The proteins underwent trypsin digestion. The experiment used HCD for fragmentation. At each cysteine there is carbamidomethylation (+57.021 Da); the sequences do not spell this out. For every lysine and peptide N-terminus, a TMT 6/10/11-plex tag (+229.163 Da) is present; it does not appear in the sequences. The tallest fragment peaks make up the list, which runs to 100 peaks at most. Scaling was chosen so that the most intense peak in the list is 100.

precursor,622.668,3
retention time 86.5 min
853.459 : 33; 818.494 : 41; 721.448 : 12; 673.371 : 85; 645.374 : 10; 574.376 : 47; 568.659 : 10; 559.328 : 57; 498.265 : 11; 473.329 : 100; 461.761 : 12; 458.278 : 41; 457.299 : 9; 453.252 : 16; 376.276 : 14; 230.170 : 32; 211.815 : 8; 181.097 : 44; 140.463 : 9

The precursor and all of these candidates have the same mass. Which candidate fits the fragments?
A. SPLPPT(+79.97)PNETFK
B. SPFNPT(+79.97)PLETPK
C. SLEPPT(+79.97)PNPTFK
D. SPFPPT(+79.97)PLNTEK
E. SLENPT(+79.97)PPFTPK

E

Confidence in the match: very strong
Ion assignments: {"376.28": "y1", "473.33": "y2", "574.38": "y3", "721.45": "y4", "818.49": "y5", "458.28": "y6^2+", "559.33": "b3", "673.37": "b4", "853.46": "b6-H3PO4", "645.37": "a4", "230.17": "tag ion"}